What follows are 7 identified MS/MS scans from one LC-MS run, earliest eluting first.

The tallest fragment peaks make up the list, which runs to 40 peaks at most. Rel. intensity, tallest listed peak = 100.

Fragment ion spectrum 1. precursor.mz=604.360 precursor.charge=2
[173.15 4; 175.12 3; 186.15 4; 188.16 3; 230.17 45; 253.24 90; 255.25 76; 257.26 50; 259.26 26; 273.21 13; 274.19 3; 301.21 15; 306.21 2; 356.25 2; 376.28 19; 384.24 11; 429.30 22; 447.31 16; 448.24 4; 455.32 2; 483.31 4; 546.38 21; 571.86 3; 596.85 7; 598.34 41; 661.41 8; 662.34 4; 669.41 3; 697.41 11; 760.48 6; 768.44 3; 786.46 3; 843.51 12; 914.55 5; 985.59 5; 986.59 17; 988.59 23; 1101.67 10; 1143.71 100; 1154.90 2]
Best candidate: [+229.1629]-AM[+15.9949]VDVAK[+229.1629], 99%
What each peak is:
* 230.17 = tag ion
* 598.34 = b4-CH4SO+
* 429.30 = y2-H2O+
* 546.38 = y3+
* 376.28 = y1+
* 447.31 = y2+
* 301.21 = b1+
* 273.21 = a1+
* 843.51 = y6-CH4SO+
* 697.41 = b5-CH4SO+
* 384.24 = b2-CH4SO+
* 661.41 = y4+
* 760.48 = y5+
* 483.31 = b3-CH4SO+
* 662.34 = b4+
* 448.24 = b2+
* 768.44 = b6-CH4SO+

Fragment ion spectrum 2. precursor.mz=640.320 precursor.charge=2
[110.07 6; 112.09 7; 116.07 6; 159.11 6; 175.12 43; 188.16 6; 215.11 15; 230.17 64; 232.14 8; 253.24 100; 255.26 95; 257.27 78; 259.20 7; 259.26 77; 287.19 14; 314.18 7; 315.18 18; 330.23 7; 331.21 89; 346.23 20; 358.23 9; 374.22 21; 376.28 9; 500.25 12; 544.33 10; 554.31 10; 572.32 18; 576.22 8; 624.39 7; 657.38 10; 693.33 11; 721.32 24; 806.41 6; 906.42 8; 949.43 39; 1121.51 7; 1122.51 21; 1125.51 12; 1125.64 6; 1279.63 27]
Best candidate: [+229.1629]-GSPTC[+45.9877]LDVGR, 90%
What each peak is:
* 331.21 = y3+
* 230.17 = tag ion
* 175.12 = y1+
* 949.43 = b7+
* 1279.63 = prec+
* 721.32 = b5+
* 374.22 = b2+
* 346.23 = a2+
* 572.32 = b4+
* 215.11 = y2-NH3+
* 287.19 = b1+
* 693.33 = a5+
* 554.31 = b4-H2O+
* 544.33 = a4+
* 576.22 = int. PTC[+45.9877]LD
* 906.42 = y8+
* 232.14 = y2+
* 259.20 = a1+
* 314.18 = y3-NH3+
* 112.09 = immonium R-NH3

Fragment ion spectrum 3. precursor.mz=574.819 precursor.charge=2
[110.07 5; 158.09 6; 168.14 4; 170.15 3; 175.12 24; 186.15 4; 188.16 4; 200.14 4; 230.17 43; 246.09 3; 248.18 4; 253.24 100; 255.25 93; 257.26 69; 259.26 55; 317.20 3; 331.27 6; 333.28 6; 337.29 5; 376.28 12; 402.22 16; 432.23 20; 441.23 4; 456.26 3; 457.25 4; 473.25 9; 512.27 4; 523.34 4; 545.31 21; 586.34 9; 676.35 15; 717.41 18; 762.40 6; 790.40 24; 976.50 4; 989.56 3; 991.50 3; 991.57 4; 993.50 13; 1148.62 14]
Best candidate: [+229.1629]-SDLMNIAR, 99%
What each peak is:
* 230.17 = tag ion
* 175.12 = y1+
* 790.40 = b5+
* 545.31 = b3+
* 432.23 = b2+
* 717.41 = y6+
* 676.35 = b4+
* 158.09 = y1-NH3+
* 762.40 = a5+
* 456.26 = y4-NH3+
* 317.20 = b1+

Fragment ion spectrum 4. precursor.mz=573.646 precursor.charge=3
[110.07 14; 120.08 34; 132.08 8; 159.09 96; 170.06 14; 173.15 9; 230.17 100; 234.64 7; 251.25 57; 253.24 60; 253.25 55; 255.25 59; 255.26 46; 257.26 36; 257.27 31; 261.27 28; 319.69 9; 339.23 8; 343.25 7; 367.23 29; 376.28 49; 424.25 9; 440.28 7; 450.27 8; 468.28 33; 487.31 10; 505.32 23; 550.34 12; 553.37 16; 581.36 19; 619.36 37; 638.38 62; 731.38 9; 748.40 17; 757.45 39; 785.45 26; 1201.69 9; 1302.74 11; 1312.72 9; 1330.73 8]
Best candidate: [+229.1629]-HTLGFWENEK[+229.1629], 99%
What each peak is:
* 230.17 = tag ion
* 159.09 = immonium W
* 638.38 = b4+
* 376.28 = y1+
* 757.45 = a5+
* 619.36 = y3+
* 120.08 = immonium F
* 468.28 = b2+
* 367.23 = b1+
* 785.45 = b5+
* 505.32 = y2+
* 581.36 = b3+
* 748.40 = y4+
* 553.37 = a3+
* 110.07 = immonium H
* 487.31 = y2-H2O+
* 319.69 = b4++
* 731.38 = y4-NH3+
* 450.27 = b2-H2O+
* 339.23 = a1+
* 440.28 = a2+
* 234.64 = b2++

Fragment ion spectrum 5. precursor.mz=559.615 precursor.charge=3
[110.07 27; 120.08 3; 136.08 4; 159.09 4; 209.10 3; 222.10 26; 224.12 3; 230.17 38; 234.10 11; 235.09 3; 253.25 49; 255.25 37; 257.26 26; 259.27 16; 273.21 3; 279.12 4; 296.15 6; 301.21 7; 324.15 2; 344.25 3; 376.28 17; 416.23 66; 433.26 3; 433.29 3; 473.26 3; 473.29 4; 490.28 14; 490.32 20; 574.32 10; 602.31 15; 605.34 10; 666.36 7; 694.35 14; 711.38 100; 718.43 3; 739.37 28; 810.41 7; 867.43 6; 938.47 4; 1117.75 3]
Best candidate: [+229.1629]-ADWHAC[+45.9877]LDNK[+229.1629], 90%
What each peak is:
* 711.38 = a4+
* 416.23 = b2+
* 230.17 = tag ion
* 739.37 = b4+
* 110.07 = immonium H
* 490.32 = y2+
* 376.28 = y1+
* 602.31 = b3+
* 605.34 = y3+
* 574.32 = a3+
* 301.21 = b1+
* 810.41 = b5+
* 867.43 = y5+
* 159.09 = immonium W
* 473.29 = y2-NH3+
* 938.47 = y6+
* 273.21 = a1+
* 718.43 = y4+

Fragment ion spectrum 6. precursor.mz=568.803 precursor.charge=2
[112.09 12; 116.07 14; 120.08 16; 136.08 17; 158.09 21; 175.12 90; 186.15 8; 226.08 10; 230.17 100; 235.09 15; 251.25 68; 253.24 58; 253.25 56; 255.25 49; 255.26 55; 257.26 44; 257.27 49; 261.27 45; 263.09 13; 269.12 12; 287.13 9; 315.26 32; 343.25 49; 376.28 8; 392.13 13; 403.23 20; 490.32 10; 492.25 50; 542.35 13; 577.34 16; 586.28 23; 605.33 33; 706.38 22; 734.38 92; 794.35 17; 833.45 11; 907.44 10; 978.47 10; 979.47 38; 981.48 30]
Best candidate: [+229.1629]-LC[+45.9877]LEVER, 90%
What each peak is:
* 230.17 = tag ion
* 734.38 = b4+
* 175.12 = y1+
* 492.25 = b2+
* 343.25 = b1+
* 605.33 = b3+
* 315.26 = a1+
* 706.38 = a4+
* 158.09 = y1-NH3+
* 403.23 = y3+
* 794.35 = y6+
* 577.34 = a3+
* 392.13 = int. C[+45.9877]LE
* 112.09 = immonium R-NH3
* 833.45 = b5+
* 287.13 = y2-NH3+

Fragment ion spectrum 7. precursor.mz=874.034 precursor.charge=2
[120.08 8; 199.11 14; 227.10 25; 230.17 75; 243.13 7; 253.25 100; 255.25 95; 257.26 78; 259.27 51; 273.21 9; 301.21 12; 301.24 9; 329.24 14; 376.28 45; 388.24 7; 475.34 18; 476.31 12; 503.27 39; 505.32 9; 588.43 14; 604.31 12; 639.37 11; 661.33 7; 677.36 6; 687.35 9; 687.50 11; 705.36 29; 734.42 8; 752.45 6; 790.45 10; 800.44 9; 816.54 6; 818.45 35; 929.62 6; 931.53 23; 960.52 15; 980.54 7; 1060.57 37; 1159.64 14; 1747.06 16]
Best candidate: [+229.1629]-ASDTTLLEVLVK[+229.1629], 99%
What each peak is:
* 230.17 = tag ion
* 376.28 = y1+
* 503.27 = b3+
* 1060.57 = b8+
* 818.45 = b6+
* 705.36 = b5+
* 931.53 = b7+
* 475.34 = y2+
* 1747.06 = prec+
* 1159.64 = b9+
* 588.43 = y3+
* 301.21 = b1+
* 604.31 = b4+
* 687.50 = y4+
* 790.45 = a6+
* 273.21 = a1+
* 800.44 = b6-H2O+
* 687.35 = b5-H2O+
* 388.24 = b2+
* 677.36 = a5+
* 816.54 = y5+
* 929.62 = y6+

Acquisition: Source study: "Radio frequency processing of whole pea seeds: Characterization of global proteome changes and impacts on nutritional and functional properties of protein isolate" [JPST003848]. The sample was taken from Lathyrus oleraceus subsp. oleraceus. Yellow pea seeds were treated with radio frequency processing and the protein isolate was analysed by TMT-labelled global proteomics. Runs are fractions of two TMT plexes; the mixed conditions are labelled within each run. Recorded for this sample: material: seed protein isolate. Digestion protease: trypsin. The measurements were made on Q Exactive.